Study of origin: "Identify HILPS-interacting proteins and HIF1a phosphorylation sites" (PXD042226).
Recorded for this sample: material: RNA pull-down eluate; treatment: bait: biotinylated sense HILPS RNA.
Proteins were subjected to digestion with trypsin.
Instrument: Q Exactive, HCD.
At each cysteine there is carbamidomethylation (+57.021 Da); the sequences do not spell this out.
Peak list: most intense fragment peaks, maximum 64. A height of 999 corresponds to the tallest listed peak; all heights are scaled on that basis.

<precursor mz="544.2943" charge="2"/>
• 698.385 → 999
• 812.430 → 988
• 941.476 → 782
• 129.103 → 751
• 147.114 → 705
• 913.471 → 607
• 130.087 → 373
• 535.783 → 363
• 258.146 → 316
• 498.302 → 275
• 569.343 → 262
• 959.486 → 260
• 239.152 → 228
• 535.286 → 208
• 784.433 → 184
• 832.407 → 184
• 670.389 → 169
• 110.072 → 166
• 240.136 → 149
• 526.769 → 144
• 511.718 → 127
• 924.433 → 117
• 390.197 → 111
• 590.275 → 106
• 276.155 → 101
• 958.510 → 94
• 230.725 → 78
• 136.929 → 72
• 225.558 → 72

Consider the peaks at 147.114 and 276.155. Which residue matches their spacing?
Observed 129.041, residue mass 129.043, matched to glutamate (E).

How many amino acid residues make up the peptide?
Length: 9 residues.

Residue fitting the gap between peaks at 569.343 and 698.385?
The residue matching the gap of 129.042 is glutamate (E), residue mass 129.043.

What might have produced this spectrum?
VRIEAENEK
ID confidence: 0.99

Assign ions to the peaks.
- 129.103: y1-18
- 130.087: y1-17
- 147.114: y1
- 239.152: b2-17
- 258.146: y2-18
- 276.155: y2
- 390.197: y3
- 498.302: b4
- 535.286: precursor-18^2
- 535.783: precursor-17^2
- 569.343: b5
- 590.275: y5
- 670.389: a6
- 698.385: b6
- 784.433: a7
- 812.430: b7
- 832.407: y7
- 913.471: a8
- 924.433: b8-17
- 941.476: b8